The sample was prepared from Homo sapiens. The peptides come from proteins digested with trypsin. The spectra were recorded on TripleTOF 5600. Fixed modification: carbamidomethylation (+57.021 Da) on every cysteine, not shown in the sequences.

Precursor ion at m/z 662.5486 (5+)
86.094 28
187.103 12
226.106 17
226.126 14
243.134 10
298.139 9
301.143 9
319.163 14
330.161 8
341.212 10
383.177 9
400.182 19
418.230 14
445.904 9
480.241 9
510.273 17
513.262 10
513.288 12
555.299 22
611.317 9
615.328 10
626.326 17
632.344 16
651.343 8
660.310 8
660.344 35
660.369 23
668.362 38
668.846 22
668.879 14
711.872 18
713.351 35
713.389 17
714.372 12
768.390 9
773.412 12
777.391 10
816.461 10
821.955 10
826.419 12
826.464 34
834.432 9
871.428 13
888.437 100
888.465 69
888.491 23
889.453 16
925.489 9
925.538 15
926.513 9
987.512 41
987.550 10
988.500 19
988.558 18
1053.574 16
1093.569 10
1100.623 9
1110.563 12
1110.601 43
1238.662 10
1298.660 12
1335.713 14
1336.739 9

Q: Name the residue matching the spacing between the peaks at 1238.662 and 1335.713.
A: With a residue mass of 97.053, proline (P) matches the gap of 97.051.

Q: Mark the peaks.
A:
L/I immonium 86.09
EL internal 243.13
y13+++ 445.90
b4+ 513.29
y5+ 555.30
y12-NH3++ 611.32
b10++ 615.33
y6+ 626.33
b5+ 660.34
y13++ 668.36
y14++ 711.87
y15-H2O++ 768.39
y15++ 777.39
b14++ 821.96
y8+ 826.46
b7-NH3+ 871.43
b7+ 888.47
y9+ 925.54
b8+ 987.51
y10+ 1053.57
y11-NH3+ 1093.57
b9+ 1100.62
y11+ 1110.60
y12+ 1238.66
b11-H2O+ 1298.66
y13+ 1335.71

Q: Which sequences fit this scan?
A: RNELFLDVLESVNLLMSPQGQVLSAHVSGR
Certainty: firm, 99%

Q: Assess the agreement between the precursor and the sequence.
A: The error is -8.5 ppm relative to the theoretical m/z of 662.5542.

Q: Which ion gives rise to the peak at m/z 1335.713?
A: The m/z 1335.713 peak is y13+, meaning the last 13 residues (PQGQVLSAHVSGR), charge 1+.

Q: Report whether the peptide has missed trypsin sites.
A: 1 missed: after R1.